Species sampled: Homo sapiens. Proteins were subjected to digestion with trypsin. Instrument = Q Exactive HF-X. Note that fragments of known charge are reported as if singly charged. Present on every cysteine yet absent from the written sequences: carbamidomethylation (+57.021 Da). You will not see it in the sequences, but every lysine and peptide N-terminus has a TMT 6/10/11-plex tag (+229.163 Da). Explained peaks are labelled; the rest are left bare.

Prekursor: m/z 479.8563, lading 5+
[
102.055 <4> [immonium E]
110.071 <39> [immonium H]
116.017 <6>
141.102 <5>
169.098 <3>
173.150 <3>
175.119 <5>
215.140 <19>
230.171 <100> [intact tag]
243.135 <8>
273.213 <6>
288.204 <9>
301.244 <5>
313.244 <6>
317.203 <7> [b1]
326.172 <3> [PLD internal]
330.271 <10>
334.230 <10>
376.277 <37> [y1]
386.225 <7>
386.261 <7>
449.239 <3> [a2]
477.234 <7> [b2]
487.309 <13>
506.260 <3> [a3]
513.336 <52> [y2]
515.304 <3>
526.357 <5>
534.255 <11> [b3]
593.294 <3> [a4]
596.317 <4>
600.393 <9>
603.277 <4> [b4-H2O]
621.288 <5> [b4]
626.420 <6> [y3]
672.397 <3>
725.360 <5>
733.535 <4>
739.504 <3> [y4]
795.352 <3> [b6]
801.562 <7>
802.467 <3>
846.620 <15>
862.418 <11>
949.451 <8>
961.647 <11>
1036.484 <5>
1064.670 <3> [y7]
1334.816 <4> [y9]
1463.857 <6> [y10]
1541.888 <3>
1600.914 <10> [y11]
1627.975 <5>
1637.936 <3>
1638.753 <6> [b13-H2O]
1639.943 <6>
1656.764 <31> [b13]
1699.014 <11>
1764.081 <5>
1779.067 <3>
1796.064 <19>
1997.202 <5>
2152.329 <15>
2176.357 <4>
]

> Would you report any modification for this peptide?
The answer is no.

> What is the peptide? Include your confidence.
SCGSSSHENRPLDLLHK (0.99)

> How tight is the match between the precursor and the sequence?
The deviation from the calculated m/z of 479.8569 is -1.2 ppm.

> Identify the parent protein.
E3 ubiquitin-protein ligase HUWE1 (HUWE1, Q7Z6Z7), residues 3258 to 3274.

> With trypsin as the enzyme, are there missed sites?
Count: 0.